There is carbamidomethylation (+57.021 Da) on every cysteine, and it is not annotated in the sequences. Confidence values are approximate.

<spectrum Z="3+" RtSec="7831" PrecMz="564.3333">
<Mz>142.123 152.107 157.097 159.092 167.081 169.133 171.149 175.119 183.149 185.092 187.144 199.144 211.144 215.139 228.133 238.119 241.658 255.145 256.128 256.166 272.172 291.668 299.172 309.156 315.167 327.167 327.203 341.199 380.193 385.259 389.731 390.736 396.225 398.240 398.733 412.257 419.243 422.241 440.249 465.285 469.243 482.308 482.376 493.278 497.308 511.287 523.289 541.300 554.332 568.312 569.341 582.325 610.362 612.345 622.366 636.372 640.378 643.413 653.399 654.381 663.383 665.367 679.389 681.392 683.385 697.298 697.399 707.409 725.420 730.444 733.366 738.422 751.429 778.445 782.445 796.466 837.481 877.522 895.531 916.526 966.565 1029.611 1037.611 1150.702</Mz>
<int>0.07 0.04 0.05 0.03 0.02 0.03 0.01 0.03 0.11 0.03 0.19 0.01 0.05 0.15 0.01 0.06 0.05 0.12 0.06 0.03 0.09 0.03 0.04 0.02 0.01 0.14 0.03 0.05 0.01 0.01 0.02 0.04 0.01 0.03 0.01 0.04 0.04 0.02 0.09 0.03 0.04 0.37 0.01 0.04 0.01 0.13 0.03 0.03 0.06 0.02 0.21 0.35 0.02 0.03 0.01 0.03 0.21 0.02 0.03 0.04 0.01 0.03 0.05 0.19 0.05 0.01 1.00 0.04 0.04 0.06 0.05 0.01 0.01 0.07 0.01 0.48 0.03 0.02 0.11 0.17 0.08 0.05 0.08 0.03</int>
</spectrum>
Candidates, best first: {"LTPSAALAAVVGASPLPR": "99%"}
Modifications: none | Molecular formula: C76H131N21O22 | Theoretical neutral mass: 1689.9778 Da | Error: +0.2 ppm | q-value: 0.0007 | Cleavage: one end was not made by the enzyme | Residues whose order the peaks leave open: L1-T2, P3-A6, A9-V10
Ions assigned: y7 (697.399), y4 (482.308), y6 (640.378), y5 (569.341), a2 (187.144), b2 (215.139), PSAA internal (327.167), PSAALA internal (511.287), y2-NH3 (255.145), b10 (895.531), PL-CO internal (183.149), y2 (272.172), PSAAL internal (440.249), y11 (1037.611), y10 (966.565), b9-H2O (778.445), PSA internal (256.128), PSA-H2O internal (238.119), y7-H2O (679.389), PL internal (211.144), y4++ (241.658), VG internal (157.097), b8 (725.420), b7 (654.381), b8-H2O (707.409), AALA internal (327.203), PS internal (185.092), y12 (1150.702), b7-H2O (636.372), AAL internal (256.166), b6 (541.300), y1 (175.119), b6-H2O (523.289), y4-NH3 (465.285), y8-H2O++ (389.731), PS-H2O internal (167.081), b10-H2O (877.522), VGA internal (228.133), y6-H2O (622.366), VV-CO internal (171.149), y3 (385.259), VGAS internal (315.167), VV internal (199.144), y8++ (398.733)

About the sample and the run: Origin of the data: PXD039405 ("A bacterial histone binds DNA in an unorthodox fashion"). Sample conditions: organism: Bdellovibrio bacteriovorus; material: cells; extract: whole cell extract; method: Q Exactive, HCD, 120 min gradient. Protease used: trypsin. Precursor fragmentation: HCD.